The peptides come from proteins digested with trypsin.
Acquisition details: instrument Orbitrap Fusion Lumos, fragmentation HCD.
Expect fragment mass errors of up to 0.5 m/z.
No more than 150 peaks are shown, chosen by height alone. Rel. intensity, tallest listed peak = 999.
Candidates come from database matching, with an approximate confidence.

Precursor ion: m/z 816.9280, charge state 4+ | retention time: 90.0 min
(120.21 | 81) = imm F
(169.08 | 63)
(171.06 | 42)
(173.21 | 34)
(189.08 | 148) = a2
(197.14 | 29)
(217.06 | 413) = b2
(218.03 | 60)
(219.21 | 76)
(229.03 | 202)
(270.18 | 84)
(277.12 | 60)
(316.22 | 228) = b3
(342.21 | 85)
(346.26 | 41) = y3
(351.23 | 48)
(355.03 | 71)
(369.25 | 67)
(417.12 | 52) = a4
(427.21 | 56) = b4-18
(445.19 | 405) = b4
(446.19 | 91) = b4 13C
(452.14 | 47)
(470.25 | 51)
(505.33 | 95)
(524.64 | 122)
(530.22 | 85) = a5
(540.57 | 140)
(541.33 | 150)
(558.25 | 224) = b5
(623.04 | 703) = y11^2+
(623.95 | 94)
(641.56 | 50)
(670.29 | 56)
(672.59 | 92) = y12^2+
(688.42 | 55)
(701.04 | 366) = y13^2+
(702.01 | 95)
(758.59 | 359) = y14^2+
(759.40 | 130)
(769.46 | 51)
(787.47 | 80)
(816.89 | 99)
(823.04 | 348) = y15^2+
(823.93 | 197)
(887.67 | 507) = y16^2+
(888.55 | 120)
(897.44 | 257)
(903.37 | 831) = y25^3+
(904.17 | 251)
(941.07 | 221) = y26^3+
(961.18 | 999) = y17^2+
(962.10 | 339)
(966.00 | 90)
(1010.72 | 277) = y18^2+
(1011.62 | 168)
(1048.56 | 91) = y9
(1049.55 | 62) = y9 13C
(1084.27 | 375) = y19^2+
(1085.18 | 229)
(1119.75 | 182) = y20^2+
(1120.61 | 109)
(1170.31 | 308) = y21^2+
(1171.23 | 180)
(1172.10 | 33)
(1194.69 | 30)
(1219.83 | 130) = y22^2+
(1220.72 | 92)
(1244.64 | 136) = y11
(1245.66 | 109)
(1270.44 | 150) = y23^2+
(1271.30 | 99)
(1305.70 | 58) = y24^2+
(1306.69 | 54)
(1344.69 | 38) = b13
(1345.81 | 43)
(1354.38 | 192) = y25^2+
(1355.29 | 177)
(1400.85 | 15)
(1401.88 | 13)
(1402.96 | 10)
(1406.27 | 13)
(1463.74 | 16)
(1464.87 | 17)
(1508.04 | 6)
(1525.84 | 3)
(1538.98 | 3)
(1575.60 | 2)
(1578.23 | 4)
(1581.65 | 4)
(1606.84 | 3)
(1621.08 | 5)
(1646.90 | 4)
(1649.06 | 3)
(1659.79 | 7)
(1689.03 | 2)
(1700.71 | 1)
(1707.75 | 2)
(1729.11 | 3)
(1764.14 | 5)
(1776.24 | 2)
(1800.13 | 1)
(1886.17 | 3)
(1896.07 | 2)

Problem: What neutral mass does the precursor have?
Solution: Take the m/z, subtract 1.00728, multiply what remains by 4, and you get 3263.683 Da.

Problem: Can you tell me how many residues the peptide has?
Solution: Length: 30 residues.

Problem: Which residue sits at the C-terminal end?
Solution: Lysine, i.e. K.

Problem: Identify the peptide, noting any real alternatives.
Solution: SEVEIPATVTAFVFEEDGVPVPALRQHAQK, probability 99%

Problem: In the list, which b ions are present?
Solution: b2, b3, b4, b5 and b13.

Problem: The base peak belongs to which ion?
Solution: m/z 961.18: y17^2+, the last 17 residues (FEEDGVPVPALRQHAQK), charge 2+.